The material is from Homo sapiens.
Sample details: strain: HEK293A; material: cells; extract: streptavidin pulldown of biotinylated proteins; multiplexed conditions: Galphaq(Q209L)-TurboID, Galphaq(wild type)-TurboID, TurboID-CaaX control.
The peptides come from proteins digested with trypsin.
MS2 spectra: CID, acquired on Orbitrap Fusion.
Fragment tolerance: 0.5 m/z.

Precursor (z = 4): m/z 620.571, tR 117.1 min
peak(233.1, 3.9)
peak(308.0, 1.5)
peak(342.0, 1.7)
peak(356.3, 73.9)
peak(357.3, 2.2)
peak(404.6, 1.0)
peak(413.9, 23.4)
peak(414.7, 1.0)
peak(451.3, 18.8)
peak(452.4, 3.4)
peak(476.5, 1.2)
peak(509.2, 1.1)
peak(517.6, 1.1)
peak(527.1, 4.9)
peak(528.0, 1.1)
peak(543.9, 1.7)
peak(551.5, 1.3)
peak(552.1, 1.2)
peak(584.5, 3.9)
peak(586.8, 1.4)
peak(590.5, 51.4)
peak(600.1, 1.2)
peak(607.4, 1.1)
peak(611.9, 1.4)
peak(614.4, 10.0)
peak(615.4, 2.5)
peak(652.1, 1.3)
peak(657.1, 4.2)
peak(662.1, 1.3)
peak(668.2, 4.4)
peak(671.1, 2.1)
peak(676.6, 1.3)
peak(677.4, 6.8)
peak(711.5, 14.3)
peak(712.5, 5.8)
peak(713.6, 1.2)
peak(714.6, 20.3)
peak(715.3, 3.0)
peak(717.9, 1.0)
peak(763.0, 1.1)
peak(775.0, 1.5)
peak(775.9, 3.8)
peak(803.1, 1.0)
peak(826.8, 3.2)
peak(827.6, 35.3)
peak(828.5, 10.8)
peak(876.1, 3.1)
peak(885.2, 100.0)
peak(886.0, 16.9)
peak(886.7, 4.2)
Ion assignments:
451.3  y(1) +K[TMTpro]
614.4  y(2) +Y
711.5  y(3) +P
356.3  y(3) 2+
413.9  y(4) 2+ +D
527.1  y(6) 2+ +PE
584.5  y(7) 2+ +D
657.1  b(8) 2+
714.6  b(9) 2+ +D
827.6  b(11) 2+ +PE
885.2  b(12) 2+ +D
590.5  b(12) 3+
876.1  b(12)-H2O 2+
452.4  y(1) M+1
615.4  y(2) M+1
712.5  y(3) M+1
Proposed peptides:
1) [TMTpro]-HMFHVAWVDPEDPYK[TMTpro]	high, 99%
Modifications: a TMTpro tag on the N-terminus and a TMTpro tag on K15 | Calculated mass: 2478.2651 Da | Bonds covered: 6 of 14 | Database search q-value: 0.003 | Protein match: Acetyl-CoA carboxylase 1 (ACACA, Q13085) | Protein's organism: Homo sapiens | Precursor neutral mass: 2478.255 Da | Residues the ladder does not order: H1-V8, P10-E11